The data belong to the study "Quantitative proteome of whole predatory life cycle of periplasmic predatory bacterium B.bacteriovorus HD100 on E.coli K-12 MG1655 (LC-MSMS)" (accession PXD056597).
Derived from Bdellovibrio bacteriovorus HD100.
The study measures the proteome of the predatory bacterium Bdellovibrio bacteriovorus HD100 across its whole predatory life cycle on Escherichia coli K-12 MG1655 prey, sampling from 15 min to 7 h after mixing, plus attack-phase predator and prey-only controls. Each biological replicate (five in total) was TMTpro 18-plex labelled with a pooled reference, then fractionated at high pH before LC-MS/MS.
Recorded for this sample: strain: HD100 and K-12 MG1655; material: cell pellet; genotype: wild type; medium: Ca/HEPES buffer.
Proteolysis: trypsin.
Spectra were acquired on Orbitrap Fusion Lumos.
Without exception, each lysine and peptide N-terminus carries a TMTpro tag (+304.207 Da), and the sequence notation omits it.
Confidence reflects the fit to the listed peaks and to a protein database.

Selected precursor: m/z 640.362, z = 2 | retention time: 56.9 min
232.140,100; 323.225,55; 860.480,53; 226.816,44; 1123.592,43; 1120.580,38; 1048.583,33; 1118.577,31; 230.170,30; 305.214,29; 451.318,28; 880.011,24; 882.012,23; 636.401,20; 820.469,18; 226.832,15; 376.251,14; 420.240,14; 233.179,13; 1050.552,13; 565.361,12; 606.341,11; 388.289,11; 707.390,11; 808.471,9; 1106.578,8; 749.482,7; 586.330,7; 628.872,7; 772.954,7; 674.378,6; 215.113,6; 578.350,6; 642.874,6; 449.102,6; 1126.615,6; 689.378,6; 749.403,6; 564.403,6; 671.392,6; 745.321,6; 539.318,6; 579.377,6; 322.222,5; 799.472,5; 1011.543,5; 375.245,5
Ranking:
1. DSVTLLDGR (prob. 95%)
Modified residues: only the fixed ones
Theoretical neutral mass: 1278.7104 Da
Bonds covered: 5 of 8
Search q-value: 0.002
Measured neutral mass: 1278.709 Da
Residues whose order the peaks leave open: S2-V3, L6-D7, G8-R9
Peak identities: 232.140 y2; 674.378 y6; 860.480 y8; 420.240 b1; 606.341 b3; 707.390 b4; 820.469 b5; 1048.583 b7; 215.113 y2-NH3; 689.378 b4-H2O; 578.350 a3; 305.214 cleaved tag